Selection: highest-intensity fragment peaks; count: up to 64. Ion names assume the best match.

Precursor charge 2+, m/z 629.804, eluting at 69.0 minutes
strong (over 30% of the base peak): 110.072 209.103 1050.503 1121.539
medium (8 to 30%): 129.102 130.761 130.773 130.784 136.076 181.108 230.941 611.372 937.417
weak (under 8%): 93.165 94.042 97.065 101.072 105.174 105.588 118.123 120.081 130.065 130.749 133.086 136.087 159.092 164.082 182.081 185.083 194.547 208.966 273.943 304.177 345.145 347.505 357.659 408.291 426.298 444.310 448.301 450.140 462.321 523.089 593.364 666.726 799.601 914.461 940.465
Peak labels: 182.081 y1 +Y, 345.145 y2 +Y, 937.417 y6, 1050.503 y7 +I, 1121.539 y8 +A, 209.103 b2 +HA, 914.461 b7, 304.177 b3-H2O, 181.108 a2, 110.072 imm H, 136.076 imm Y, 159.092 imm W
Proposed peptide: HAISRYWYY, probability 99%
PTMs: none; Elemental formula: C62H79N15O14; Theoretical neutral mass: 1257.5931 Da; Intensity explained: 67%; Cleavages seen: 5 of 8; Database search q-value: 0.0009; Organism: Homo sapiens; Precursor neutral mass: 1257.593 Da

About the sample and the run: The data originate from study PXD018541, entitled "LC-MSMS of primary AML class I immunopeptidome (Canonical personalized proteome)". Taxonomy: Homo sapiens. Sample conditions: material: leukemic blasts; clinical group: acute myeloid leukemia; extract: MHC class I peptides. Measurement was carried out with no protease digestion. The spectra were recorded on Q Exactive HF.